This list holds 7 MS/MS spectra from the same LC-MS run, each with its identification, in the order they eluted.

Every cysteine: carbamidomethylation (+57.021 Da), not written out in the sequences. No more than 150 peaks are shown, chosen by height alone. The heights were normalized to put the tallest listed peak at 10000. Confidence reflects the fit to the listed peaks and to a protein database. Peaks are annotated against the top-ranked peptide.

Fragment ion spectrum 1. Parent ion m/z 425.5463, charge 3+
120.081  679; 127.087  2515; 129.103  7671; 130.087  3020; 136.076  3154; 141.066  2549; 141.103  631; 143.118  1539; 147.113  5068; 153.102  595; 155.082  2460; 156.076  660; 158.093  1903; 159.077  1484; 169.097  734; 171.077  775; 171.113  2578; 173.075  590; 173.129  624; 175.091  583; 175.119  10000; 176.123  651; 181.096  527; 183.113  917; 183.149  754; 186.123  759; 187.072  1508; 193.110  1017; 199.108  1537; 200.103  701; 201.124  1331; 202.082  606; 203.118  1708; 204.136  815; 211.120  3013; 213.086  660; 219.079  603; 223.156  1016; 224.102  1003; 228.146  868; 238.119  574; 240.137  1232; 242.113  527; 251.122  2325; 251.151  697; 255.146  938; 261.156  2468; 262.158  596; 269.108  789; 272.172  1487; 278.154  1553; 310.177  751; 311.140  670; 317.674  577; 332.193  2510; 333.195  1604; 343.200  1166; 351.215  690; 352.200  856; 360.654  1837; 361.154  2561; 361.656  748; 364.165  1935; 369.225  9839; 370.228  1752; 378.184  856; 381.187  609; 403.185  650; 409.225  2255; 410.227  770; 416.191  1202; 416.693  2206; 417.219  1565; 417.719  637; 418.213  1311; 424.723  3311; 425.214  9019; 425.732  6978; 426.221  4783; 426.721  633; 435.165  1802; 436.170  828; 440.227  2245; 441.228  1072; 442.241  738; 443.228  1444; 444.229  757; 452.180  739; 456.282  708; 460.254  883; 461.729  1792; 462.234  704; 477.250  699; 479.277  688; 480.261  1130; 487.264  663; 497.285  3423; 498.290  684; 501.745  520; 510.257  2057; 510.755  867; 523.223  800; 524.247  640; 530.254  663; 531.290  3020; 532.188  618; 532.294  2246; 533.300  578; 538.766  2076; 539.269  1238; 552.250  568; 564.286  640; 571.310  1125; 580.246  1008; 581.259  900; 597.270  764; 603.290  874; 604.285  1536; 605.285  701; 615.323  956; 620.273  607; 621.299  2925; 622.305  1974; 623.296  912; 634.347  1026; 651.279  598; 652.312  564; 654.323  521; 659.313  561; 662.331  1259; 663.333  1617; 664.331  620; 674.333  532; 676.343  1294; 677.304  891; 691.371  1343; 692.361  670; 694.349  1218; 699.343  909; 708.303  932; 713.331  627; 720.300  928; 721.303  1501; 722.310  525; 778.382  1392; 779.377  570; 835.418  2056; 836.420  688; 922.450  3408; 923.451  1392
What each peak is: 158.093: y1-NH3, 171.113: a2, 175.119: y1, 176.123: y1 isotope, 181.096: b2-H2O, 199.108: b2, 202.082: int GSG, 224.102: int GPS-H2O, 238.119: b3-H2O, 242.113: int GPS, 255.146: y2-NH3, 272.172: y2, 317.674: y5++, 351.215: y3-H2O, 352.200: y3-NH3, 369.225: y3, 370.228: y3 isotope, 381.187: y7-NH3++, 418.213: y8++, 461.729: y9++, 462.234: y9++ isotope, 479.277: y4-H2O, 480.261: y4-NH3, 497.285: y4, 498.290: y4 isotope, 501.745: y10-NH3++, 510.257: y10++, 510.755: y10++ isotope, 523.223: int PSGSGH, 530.254: y11-NH3++, 538.766: y11++, 539.269: y11++ isotope, 634.347: y5, 674.333: y6-NH3, 691.371: y6, 835.418: y8, 836.420: y8 isotope, 922.450: y9, 923.451: y9 isotope
Shortlist: {"TPGPSGSGHQPPR": "almost certain"}
Modifications: none; Formula: C53H83N19O18; Share of listed intensity explained: 29%; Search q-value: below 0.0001; Source protein: Prenylated flavin chaperone LpdD-like domain-containing protein (Moth_0100, Q2RMA0); Location: 128-140; Order not shown by the fragments: T1-P2, G6-S7
Probably mixed in: ADMAQAGGK [z=2] - 147.113: y1, 187.072: b2, 204.136: y2, 261.156: y3, 332.193: y4, 460.254: y5, 531.290: y6, 662.331: y7

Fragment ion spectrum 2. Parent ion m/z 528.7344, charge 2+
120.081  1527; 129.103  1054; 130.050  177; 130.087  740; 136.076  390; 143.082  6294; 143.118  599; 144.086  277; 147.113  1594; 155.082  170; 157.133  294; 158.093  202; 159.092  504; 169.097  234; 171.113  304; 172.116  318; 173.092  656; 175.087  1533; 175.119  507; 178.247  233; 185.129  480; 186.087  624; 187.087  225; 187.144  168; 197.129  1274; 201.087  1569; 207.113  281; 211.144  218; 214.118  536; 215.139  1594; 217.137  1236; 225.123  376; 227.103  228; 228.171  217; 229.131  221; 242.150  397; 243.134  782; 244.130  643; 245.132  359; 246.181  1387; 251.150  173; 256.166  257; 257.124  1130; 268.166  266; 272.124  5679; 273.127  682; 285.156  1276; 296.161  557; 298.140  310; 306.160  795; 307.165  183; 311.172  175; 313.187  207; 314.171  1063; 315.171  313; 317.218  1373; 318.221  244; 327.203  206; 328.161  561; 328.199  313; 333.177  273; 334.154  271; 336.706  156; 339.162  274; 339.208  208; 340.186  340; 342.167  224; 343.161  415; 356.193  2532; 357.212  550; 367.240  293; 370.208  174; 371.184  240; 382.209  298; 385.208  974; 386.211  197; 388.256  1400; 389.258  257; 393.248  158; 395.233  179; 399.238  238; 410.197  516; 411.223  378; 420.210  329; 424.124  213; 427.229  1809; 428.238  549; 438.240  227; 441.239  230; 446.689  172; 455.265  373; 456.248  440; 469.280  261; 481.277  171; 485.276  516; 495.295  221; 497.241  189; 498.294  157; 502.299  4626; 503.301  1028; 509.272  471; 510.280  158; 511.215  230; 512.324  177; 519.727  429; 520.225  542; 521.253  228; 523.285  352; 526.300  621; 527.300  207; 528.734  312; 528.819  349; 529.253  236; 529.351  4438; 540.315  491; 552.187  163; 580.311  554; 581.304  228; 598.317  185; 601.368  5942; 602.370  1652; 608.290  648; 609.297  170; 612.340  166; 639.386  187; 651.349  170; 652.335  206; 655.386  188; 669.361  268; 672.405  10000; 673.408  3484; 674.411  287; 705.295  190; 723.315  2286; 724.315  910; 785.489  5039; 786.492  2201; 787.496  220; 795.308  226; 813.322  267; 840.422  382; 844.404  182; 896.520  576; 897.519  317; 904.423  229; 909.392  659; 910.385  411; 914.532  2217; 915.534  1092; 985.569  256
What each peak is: 120.081: imm F, 129.103: y1-H2O, 130.087: y1-NH3, 147.113: y1, 159.092: imm W, 306.160: a2, 307.165: a2 isotope, 333.177: y3, 334.154: b2, 420.210: y4, 446.689: y8-NH3++, 519.727: precursor-H2O++, 520.225: precursor-NH3++, 521.253: y5, 528.734: precursor++, 608.290: y6, 609.297: y6 isotope, 705.295: y7-H2O, 723.315: y7, 724.315: y7 isotope, 909.392: y8
Shortlist: {"FWDSTSGEK": "highly likely"}
Modifications: none; Formula: C47H65N11O17; Share of listed intensity explained: 12%; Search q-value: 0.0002; Order not shown by the fragments: G7-E8
Probably mixed in: AAELAVNAAVK [z=2] - 143.082: b2, 246.181: y2, 272.124: b3, 317.218: y3, 385.208: b4, 388.256: y4, 456.248: b5, 502.299: y5, 601.368: y6, 669.361: b7, 672.405: y7, 785.489: y8, 914.532: y9, 985.569: y10

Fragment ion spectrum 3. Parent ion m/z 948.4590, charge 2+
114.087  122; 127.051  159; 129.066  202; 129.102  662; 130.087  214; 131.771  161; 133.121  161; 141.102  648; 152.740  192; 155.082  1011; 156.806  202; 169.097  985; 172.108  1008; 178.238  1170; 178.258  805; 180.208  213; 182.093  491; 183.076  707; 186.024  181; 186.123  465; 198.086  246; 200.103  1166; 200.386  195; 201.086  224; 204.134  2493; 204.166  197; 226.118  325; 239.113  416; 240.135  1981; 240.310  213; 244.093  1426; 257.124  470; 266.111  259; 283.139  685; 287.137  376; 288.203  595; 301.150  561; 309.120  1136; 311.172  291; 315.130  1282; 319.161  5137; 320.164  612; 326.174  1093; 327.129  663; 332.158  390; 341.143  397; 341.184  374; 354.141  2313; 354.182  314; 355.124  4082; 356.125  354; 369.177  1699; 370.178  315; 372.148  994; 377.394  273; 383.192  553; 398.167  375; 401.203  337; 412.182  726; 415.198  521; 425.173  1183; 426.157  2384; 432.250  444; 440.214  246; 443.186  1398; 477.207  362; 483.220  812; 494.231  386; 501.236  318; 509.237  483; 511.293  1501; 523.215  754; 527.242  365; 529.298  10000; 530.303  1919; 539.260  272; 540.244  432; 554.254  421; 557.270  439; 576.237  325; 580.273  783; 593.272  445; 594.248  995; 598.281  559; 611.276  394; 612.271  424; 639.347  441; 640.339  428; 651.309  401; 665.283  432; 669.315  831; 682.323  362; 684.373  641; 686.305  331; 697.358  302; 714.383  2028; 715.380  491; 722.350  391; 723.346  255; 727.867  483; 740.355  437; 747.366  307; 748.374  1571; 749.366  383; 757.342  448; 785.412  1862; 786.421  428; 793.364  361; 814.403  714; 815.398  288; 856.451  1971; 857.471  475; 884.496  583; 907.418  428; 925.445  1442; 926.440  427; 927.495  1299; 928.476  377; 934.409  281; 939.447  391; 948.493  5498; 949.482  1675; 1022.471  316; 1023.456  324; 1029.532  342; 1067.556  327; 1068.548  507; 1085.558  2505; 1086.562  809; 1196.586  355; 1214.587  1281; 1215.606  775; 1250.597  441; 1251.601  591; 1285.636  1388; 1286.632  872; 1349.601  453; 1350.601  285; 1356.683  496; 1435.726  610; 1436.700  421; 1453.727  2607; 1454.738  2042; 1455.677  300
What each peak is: 129.066: int AG, 129.102: y1-H2O, 130.087: y1-NH3, 141.102: int AP-CO, 169.097: int AP, 172.108: a2, 182.093: b2-H2O, 183.076: b2-NH3, 186.123: y2-H2O, 200.103: b2, 201.086: int AE, 204.134: y2, 226.118: int QP, 239.113: b3-H2O, 240.135: int APA, 244.093: int AGD, 257.124: b3, 283.139: int GQP, 301.150: y3-H2O, 311.172: int APAA, 315.130: int AGDA, 319.161: y3, 320.164: y3 isotope, 326.174: int PLD, 341.143: int GDAP, 354.141: b4-H2O, 355.124: b4-NH3, 356.125: b4-NH3 isotope, 369.177: int PAAE, 370.178: int PAAE isotope, 372.148: b4, 383.192: int PLDG, 425.173: b5-H2O, 426.157: b5-NH3, 432.250: y4, 443.186: b5, 511.293: y5-H2O, 523.215: b6-NH3, 529.298: y5, 530.303: y5 isotope, 540.244: b6, 593.272: b7-H2O, 594.248: b7-NH3, 611.276: b7, 639.347: y6-H2O, 640.339: y6-NH3, 665.283: b8-NH3, 682.323: b8, 697.358: y7-NH3, 714.383: y7, 715.380: y7 isotope, 785.412: y8, 786.421: y8 isotope, 856.451: y9, 927.495: y10, 939.447: precursor-H2O++, 1022.471: b12-H2O, 1023.456: b12-NH3, 1067.556: y12-H2O, 1068.548: y12-NH3, 1085.558: y12, 1086.562: y12 isotope, 1196.586: y13-H2O, 1214.587: y13, 1285.636: y14, 1286.632: y14 isotope, 1349.601: b16-H2O, 1350.601: b16-H2O isotope, 1356.683: y15, 1435.726: y16-H2O, 1436.700: y16-NH3, 1453.727: y16, 1454.738: y16 isotope
Shortlist: {"QAGDAPAAEGTAAAGQPLDGK": "almost certain"}
Modifications: none; Formula: C78H126N24O31; Share of listed intensity explained: 68%; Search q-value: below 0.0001; Order not shown by the fragments: Q1-A2, G10-T11, G15-Q16, G20-K21

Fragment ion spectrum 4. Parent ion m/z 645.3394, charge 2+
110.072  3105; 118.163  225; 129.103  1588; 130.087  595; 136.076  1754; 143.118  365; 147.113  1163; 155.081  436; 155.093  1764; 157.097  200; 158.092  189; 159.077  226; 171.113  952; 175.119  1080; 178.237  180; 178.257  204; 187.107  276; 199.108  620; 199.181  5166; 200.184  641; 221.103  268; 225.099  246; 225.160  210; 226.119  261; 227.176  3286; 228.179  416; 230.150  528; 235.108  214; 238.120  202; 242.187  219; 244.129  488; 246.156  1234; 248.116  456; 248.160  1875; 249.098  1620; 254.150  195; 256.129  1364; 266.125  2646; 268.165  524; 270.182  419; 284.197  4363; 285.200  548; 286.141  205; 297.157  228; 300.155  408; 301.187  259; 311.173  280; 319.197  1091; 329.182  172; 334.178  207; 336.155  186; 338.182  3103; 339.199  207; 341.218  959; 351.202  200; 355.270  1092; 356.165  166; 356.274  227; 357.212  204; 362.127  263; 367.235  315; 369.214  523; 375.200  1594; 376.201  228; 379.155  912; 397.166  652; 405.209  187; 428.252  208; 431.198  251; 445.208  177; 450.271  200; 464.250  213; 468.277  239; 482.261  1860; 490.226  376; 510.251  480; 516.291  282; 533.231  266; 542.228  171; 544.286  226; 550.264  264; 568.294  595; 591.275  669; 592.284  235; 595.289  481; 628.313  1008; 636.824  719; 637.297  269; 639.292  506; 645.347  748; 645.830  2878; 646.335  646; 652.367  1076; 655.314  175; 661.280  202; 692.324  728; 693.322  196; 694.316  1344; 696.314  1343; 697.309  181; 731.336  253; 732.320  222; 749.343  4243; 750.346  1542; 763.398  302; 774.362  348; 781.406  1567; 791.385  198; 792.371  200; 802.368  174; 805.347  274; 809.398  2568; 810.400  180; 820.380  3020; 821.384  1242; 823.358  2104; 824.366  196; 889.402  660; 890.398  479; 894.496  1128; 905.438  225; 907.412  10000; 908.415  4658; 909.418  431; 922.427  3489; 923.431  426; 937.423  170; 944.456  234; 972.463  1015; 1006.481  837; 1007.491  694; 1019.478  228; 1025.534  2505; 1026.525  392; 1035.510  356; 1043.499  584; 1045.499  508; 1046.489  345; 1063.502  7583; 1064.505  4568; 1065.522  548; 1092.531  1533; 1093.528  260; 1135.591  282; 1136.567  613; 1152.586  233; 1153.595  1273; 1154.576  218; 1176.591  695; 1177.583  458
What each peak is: 129.103: int GV-CO, 143.118: int LG-CO, 157.097: int GV, 158.092: y1-NH3, 159.077: int SA, 171.113: int LG, 175.119: y1, 187.107: int VS, 199.181: a2, 200.184: a2 isotope, 226.119: int GVS-H2O, 227.176: b2, 228.179: b2 isotope, 244.129: int GVS, 246.156: y2, 270.182: int LGV, 284.197: b3, 285.200: b3 isotope, 357.212: int LGVS, 375.200: y3, 376.201: y3 isotope, 445.208: y9-H2O++, 490.226: y4, 591.275: y5, 636.824: precursor-NH3++, 692.324: y6, 693.322: y6 isotope, 731.336: y7-H2O, 732.320: y7-NH3, 749.343: y7, 750.346: y7 isotope, 802.368: y8-H2O, 820.380: y8, 821.384: y8 isotope, 889.402: y9-H2O, 890.398: y9-H2O isotope, 907.412: y9, 908.415: y9 isotope, 909.418: y9 2nd isotope, 1006.481: y10, 1007.491: y10 isotope, 1045.499: y11-H2O, 1063.502: y11, 1064.505: y11 isotope, 1176.591: y12
Shortlist: {"ILGVSAGTTDEAR": "almost certain"}
Modifications: none; Formula: C53H92N16O21; Share of listed intensity explained: 48%; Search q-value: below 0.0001; Order not shown by the fragments: none
Probably mixed in: HQMLEGIYATK [z=2] - 147.113: y1, 248.160: y2, 266.125: b2, 319.197: y3, 397.166: b3, 482.261: y4, 510.251: b4, 639.292: b5, 652.367: y6, 696.314: b6, 781.406: y7, 809.398: b7, 894.496: y8, 972.463: b8, 1025.534: y9, 1043.499: b9, 1153.595: y10

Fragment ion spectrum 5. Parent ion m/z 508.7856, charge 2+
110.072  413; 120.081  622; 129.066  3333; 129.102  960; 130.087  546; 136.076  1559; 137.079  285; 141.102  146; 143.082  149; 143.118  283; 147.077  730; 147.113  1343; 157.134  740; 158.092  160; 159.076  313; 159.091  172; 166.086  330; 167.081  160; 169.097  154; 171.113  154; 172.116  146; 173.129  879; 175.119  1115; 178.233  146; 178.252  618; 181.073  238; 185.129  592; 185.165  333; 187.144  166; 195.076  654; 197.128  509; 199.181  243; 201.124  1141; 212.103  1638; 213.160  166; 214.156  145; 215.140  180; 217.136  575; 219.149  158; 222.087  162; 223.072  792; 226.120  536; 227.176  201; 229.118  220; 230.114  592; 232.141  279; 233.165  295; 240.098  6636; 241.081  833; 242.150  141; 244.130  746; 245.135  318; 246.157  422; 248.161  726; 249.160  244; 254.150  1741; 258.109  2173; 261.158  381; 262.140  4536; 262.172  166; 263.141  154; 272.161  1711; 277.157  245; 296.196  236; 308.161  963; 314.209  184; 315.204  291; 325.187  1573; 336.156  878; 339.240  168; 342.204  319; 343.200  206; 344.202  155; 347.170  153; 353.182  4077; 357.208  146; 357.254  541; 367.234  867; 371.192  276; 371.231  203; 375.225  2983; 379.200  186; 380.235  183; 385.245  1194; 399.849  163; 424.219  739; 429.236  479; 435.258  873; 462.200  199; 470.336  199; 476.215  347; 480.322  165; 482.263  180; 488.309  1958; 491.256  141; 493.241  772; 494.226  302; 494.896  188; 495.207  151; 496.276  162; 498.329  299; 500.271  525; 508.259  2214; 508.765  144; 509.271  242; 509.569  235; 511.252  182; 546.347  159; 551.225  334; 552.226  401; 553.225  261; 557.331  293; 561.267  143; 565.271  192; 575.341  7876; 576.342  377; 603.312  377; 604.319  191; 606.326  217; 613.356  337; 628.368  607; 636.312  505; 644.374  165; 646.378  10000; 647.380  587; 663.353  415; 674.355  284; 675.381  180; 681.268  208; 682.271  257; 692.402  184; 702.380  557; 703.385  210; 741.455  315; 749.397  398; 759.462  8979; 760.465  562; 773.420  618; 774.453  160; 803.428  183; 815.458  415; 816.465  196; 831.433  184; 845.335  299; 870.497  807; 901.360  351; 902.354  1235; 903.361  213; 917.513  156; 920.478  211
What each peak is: 129.102: y1-H2O, 130.087: y1-NH3, 147.113: y1, 157.134: int LA-CO, 159.076: int AS, 173.129: int SL-CO, 185.129: int LA, 199.181: int LI-CO, 201.124: int SL, 214.156: int QL-CO, 227.176: int LI, 229.118: int ID, 230.114: a2, 240.098: b2-H2O, 241.081: b2-NH3, 242.150: int QL, 244.130: y2-H2O, 254.150: int LAS-H2O, 258.109: b2, 262.140: y2, 263.141: y2 isotope, 272.161: int LAS, 296.196: int SLI-H2O, 314.209: int SLI, 342.204: int LID, 343.200: a3, 353.182: b3-H2O, 371.192: b3, 371.231: y7-H2O++, 375.225: y3, 380.235: y7++, 385.245: int LASL, 424.219: b4-H2O, 429.236: int SLID, 435.258: y8-H2O++, 488.309: y4, 500.271: precursor-NH3++, 511.252: b5-H2O, 557.331: y5-H2O, 575.341: y5, 576.342: y5 isotope, 628.368: y6-H2O, 646.378: y6, 647.380: y6 isotope, 741.455: y7-H2O, 759.462: y7, 760.465: y7 isotope, 870.497: y8-NH3
Shortlist: {"EQLASLIDK": "almost certain"}
Modifications: none; Formula: C44H77N11O16; Share of listed intensity explained: 63%; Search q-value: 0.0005; Order not shown by the fragments: E1-Q2

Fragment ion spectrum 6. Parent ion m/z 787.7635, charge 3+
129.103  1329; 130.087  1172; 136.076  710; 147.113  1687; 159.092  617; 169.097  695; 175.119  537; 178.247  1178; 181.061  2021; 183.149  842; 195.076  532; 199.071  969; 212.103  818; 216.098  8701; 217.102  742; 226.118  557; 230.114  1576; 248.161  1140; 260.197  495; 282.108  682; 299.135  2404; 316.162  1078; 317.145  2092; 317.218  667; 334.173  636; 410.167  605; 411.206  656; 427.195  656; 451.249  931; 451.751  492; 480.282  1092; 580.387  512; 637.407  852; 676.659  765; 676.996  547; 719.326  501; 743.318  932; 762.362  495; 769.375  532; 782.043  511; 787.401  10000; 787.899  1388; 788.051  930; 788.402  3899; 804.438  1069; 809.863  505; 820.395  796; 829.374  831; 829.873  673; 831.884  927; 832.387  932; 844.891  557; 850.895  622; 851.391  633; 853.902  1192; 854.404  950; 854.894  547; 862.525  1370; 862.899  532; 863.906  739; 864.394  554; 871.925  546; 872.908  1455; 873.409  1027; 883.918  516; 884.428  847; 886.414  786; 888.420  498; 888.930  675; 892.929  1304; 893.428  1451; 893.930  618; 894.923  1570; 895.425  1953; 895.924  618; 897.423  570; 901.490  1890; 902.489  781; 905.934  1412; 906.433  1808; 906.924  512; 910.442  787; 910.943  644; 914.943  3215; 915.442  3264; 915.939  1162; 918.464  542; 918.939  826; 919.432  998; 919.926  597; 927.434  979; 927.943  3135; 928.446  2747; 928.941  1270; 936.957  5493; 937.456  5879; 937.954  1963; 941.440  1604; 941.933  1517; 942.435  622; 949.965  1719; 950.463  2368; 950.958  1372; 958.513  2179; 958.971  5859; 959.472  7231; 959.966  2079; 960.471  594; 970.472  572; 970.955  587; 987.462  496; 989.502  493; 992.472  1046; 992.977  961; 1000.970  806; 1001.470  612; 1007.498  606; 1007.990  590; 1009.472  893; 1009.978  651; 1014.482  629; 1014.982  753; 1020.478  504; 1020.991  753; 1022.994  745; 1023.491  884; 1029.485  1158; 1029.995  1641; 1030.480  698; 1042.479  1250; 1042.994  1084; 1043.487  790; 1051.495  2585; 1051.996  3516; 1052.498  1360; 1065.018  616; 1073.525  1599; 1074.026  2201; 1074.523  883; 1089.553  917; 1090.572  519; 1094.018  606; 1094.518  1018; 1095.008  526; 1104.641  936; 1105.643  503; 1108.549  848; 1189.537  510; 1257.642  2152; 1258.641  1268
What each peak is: 136.076: imm Y, 169.097: b3-NH3++, 175.119: y1, 451.249: y7++, 451.751: y7++ isotope, 580.387: b5, 637.407: b6, 804.438: y6, 901.490: y7, 902.489: y7 isotope, 958.513: y8, 1089.553: y9, 1104.641: b10, 1105.643: b10 isotope, 1257.642: y11, 1258.641: y11 isotope
Shortlist: {"KPQIIGPQIEPAMGPPLQYQR": "highly likely"}
Modifications: none; Formula: C107H173N29O29S; Share of listed intensity explained: 8%; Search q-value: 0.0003; Order not shown by the fragments: K1-I5, P7-E10, P11-A12, P16-Q20

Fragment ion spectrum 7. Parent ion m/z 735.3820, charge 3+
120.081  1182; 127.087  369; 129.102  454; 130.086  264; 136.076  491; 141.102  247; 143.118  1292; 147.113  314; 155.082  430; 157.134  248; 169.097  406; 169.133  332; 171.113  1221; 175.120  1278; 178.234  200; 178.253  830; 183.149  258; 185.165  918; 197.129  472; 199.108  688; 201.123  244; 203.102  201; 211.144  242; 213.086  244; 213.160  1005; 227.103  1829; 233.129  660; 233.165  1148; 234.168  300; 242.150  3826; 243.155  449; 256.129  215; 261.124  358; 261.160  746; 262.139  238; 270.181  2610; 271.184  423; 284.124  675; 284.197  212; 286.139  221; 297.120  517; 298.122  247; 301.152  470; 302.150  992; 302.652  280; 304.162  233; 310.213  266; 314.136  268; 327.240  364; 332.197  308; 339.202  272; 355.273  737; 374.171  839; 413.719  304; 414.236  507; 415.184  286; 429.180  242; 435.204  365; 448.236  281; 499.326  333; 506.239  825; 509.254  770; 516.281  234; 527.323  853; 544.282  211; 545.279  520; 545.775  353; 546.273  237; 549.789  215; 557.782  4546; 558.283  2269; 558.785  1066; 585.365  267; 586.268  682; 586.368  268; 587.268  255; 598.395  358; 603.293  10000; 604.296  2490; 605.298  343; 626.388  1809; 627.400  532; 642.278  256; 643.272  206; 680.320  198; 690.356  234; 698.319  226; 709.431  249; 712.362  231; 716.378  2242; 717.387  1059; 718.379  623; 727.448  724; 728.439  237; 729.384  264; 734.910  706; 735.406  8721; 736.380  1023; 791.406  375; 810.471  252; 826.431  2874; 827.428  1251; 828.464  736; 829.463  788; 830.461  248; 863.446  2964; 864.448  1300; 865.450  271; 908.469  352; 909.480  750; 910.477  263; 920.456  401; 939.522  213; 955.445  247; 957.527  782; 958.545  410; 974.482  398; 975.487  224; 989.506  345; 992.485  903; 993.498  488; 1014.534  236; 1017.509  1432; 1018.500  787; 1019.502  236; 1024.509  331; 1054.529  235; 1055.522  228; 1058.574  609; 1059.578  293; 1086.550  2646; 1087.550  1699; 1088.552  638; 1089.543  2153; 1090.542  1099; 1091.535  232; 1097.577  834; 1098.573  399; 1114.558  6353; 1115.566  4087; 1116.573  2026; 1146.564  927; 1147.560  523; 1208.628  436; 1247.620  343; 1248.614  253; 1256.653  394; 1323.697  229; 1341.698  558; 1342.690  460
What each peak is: 120.081: imm F, 169.097: b2-NH3, 175.120: y1, 199.108: b4-NH3++, 256.129: int TGP, 284.124: b3-NH3, 286.139: int GDI, 301.152: b3, 302.150: y5++, 302.652: y5++ isotope, 304.162: y2, 374.171: int PEF, 414.236: b4, 429.180: int PAME, 435.204: y3, 499.326: a5, 506.239: y4, 527.323: b5, 545.279: y9++, 545.775: y9++ isotope, 546.273: y9++ 2nd isotope, 549.789: b11-NH3++, 586.268: y5-NH3, 587.268: y5-NH3 isotope, 598.395: a6, 603.293: y5, 604.296: y5 isotope, 605.298: y5 2nd isotope, 626.388: b6, 680.320: y12-NH3++, 709.431: b7-H2O, 716.378: y6, 717.387: y6 isotope, 729.384: precursor-H2O+++, 810.471: b8-H2O, 863.446: y7, 864.448: y7 isotope, 865.450: y7 2nd isotope, 939.522: b9-H2O, 957.527: b9, 974.482: y8-H2O, 975.487: y8-H2O isotope, 992.485: y8, 1058.574: b10, 1059.578: b10 isotope, 1089.543: y9, 1090.542: y9 isotope, 1097.577: b11-H2O, 1098.573: b11-H2O isotope, 1146.564: y10, 1147.560: y10 isotope, 1247.620: y11, 1248.614: y11 isotope, 1323.697: b13-H2O, 1341.698: b13, 1342.690: b13 isotope
Shortlist: {"KGDILVTTETGPEFLPAMER": "almost certain"}
Modifications: none; Formula: C97H158N24O32S; Share of listed intensity explained: 37%; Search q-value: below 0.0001; Source protein: Pyruvate kinase (Moth_1867, Q2RHC2); Location: 503-522; Order not shown by the fragments: K1-D3, T7-E9

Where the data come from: Sample: Moorella thermoacetica ATCC 39073. Proteomics of the Moorella thermoacetica-CdS photosynthetic biohybrid system, aiming to clarify electron transport, CO2 fixation and energy production. Experimental condition: strain: ATCC 39073. Digestion: trypsin. Instrument: Orbitrap Fusion Lumos, HCD.